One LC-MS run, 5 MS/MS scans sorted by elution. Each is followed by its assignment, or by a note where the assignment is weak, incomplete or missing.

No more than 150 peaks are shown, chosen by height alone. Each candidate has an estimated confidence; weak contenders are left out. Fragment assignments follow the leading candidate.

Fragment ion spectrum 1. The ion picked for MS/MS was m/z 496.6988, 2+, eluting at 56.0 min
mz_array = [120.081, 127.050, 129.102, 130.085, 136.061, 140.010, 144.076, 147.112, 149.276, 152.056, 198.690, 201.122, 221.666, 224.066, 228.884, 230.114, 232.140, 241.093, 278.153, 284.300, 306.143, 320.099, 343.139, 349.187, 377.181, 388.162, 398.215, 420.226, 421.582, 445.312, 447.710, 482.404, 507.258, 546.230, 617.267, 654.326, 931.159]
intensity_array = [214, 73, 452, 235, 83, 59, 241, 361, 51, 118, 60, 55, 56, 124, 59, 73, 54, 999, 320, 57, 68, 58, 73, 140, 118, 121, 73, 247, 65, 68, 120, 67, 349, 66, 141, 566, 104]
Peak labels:
241.093  b3-H3PO4
654.326  y6
129.102  y1-H2O
147.112  y1
507.258  y5
278.153  y2
420.226  y4
130.085  y1-NH3
120.081  Imm-F
617.267  b7-H3PO4
349.187  y3
388.162  b4-H3PO4
447.710  precursor-H3PO4++
377.181  internal FSAA
127.050  b2-H3PO4
230.114  internal SAA
306.143  internal FSA
546.230  b6-H3PO4
140.010  a1
Best hit: S[Phospho]GNFSAAMK (0.99)
Monoisotopic mass: 991.3834 Da
Error: -0.4 ppm
Taxon: Homo sapiens
Measured neutral mass: 991.383 Da

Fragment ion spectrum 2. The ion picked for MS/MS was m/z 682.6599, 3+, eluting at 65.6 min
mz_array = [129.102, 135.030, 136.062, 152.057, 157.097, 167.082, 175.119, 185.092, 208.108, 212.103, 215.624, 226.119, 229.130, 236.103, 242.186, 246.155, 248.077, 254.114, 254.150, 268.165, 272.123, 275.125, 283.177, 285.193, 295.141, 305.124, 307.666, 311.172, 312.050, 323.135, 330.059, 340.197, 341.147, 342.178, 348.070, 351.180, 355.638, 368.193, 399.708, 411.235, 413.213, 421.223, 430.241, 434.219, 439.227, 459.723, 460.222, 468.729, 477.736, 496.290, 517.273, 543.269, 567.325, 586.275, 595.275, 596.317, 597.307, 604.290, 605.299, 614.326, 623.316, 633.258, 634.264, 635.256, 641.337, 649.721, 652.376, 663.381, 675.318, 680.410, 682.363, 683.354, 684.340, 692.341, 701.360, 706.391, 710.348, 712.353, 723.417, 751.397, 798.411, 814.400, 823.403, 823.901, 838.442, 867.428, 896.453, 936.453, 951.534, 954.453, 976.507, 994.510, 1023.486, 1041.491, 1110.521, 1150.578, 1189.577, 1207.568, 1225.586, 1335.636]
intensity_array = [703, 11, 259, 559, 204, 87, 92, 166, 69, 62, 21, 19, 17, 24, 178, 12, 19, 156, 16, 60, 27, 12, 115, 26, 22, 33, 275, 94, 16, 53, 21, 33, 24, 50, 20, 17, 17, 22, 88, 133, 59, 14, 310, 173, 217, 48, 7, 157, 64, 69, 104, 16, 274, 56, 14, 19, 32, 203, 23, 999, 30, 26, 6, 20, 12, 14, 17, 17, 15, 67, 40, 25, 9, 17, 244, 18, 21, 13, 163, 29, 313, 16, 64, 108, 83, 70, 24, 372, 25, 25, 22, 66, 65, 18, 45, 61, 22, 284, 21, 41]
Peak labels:
936.453  b7
242.186  b2
468.729  b7++
175.119  y1
1023.486  precursor++
823.403  y7
459.723  b7-H2O++
1110.521  y10
710.348  b12++
460.222  b7-H2O++ isotope
Best hit: KIRLDT[Phospho]ETEGVPS[Phospho]TAIR (0.60); else KIRLDT[Phospho]ETEGVPST[Phospho]AIR (0.10); else KIRLDT[Phospho]ET[Phospho]EGVPSTAIR (0.05)
Positional isomers that this scan does not fully resolve.
Measured neutral mass: 2044.958 Da

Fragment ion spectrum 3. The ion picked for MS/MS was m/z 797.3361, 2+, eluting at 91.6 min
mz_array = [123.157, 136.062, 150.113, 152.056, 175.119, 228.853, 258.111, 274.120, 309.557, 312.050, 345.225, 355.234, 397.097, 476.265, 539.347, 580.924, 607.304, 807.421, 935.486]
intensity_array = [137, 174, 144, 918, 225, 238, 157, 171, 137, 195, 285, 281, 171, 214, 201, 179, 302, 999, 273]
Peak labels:
807.421  y7
607.304  y5
345.225  y3
935.486  y8
175.119  y1
476.265  y4
258.111  internal EQ
Best hit: SSSS[Phospho]TEQSLMMGLR (0.30); else SSS[Phospho]STEQSLMMGLR (0.15); else SS[Phospho]SSTEQSLMMGLR (0.15); else SSSST[Phospho]EQSLMMGLR (0.15)
Positional isomers that this scan does not fully resolve.
Measured neutral mass: 1592.658 Da

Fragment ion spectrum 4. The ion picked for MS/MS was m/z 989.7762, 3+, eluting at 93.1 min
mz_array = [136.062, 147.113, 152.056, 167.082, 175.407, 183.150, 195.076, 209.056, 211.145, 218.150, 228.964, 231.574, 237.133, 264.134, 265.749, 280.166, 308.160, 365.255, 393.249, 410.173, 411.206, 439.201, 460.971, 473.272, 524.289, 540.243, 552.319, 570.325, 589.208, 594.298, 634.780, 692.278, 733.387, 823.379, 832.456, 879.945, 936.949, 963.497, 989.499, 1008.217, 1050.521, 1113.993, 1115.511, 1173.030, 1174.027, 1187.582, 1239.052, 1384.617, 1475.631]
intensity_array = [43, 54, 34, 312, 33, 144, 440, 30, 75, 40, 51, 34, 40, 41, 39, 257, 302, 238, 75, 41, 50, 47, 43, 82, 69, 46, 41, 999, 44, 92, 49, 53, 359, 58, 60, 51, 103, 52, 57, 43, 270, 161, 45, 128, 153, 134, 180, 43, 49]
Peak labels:
570.325  y6
733.387  y7
1050.521  y10
280.166  b3-H3PO4
1239.052  y23++
1113.993  y21-H2O++
183.150  internal PI-CO
1187.582  y11
936.949  y18++
594.298  y11++
473.272  y5
211.145  internal PI
393.249  b4-H3PO4
524.289  b5-H3PO4
832.456  y8
147.113  y1
963.497  y9
552.319  y6-H2O
218.150  y2
237.133  internal VH
Best hit: LS[Phospho]PIMTEQDDLGEGDVHSMVYPPSAAK (0.98)
Monoisotopic mass: 2966.3079 Da
Error: -0.4 ppm
Taxon: Homo sapiens
Measured neutral mass: 2966.307 Da

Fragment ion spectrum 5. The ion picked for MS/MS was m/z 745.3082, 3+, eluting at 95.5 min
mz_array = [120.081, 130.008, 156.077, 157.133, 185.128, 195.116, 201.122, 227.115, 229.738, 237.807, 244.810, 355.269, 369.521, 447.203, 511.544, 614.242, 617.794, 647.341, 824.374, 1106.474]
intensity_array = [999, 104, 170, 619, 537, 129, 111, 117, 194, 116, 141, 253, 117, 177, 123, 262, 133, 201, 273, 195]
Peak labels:
120.081  Imm-F
157.133  a2
185.128  b2
824.374  y7
614.242  y5
447.203  y8-H3PO4++
156.077  y1
227.115  y2
Best hit: ALASNTSFFSGC[Carbamidomethyl]S[Phospho]PIEEEAH (0.80)
Measured neutral mass: 2232.903 Da

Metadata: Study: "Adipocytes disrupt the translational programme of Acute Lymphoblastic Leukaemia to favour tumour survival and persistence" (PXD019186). The material is from Homo sapiens. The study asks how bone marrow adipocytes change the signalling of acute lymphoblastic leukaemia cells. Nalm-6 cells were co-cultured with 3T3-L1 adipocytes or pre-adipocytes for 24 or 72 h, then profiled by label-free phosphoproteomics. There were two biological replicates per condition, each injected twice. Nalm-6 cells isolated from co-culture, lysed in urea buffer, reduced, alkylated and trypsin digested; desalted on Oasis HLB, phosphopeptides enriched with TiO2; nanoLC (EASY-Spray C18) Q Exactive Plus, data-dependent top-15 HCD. Recorded for this sample: strain: Nalm-6; material: leukaemia cells isolated from co-culture; health: acute lymphoblastic leukaemia; medium: RPMI 1640 with 10% FBS; extract: phosphopeptides (TiO2 enrichment). The digestion used trypsin.